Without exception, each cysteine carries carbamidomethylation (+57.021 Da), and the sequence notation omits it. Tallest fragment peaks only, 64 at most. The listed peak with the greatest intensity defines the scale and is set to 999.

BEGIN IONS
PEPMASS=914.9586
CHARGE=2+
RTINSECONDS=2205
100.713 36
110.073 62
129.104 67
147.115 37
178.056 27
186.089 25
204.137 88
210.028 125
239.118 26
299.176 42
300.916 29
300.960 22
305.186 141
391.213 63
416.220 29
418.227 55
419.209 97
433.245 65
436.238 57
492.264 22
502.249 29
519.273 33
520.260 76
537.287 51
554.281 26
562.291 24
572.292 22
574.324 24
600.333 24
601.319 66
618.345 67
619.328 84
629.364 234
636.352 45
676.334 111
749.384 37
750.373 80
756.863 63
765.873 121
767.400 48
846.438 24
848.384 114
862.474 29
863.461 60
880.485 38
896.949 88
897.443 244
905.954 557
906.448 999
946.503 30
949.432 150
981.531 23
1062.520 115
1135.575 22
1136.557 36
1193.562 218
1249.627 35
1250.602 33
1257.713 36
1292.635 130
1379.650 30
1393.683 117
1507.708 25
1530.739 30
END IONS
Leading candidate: QGIHTVMLTGDNEQTGK
Reliability: confident
PTMs: none
Precursor error: +13.2 ppm
Share of listed intensity explained: 79%
Backbone bonds with an ion: 14 of 16
Protein: Cadmium-translocating P-type ATPase (cadA, A0A7Z8G4N3)
Protein's organism: Carnobacterium divergens
Residues the ladder does not order: Q1-G2, G10-D11
Explained peaks: Imm-H (110.073), y1-H2O+ (129.104), y1+ (147.115), b2+ (186.089), y2+ (204.137), HT internal (239.118), b3+ (299.176), y3+ (305.186), y4-NH3+ (416.220), b4-H2O+ (418.227), b4-NH3+ (419.209), y4+ (433.245), b4+ (436.238), b5-H2O+ (519.273), b5-NH3+ (520.260), b5+ (537.287), y5+ (562.291), b6-H2O+ (618.345), b6-NH3+ (619.328), b6+ (636.352), y6+ (676.334), b7-H2O+ (749.384), b7-NH3+ (750.373), y14-H2O++ (756.863), y14++ (765.873), b7+ (767.400), y8+ (848.384), b8-H2O+ (862.474), b8-NH3+ (863.461), b8+ (880.485), parent-H2O++ (905.954), parent-NH3++ (906.448), y9+ (949.432), b9+ (981.531), y10+ (1062.520), b11-H2O+ (1135.575), b11-NH3+ (1136.557), y11+ (1193.562), b12-H2O+ (1249.627), b12-NH3+ (1250.602), y12+ (1292.635), b13-NH3+ (1379.650), y13+ (1393.683), b14-NH3+ (1507.708), y14+ (1530.739)

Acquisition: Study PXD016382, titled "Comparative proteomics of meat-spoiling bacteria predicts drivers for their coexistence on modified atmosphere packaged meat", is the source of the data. The protease used was trypsin. How were the spectra acquired? On Q Exactive HF-X, using HCD.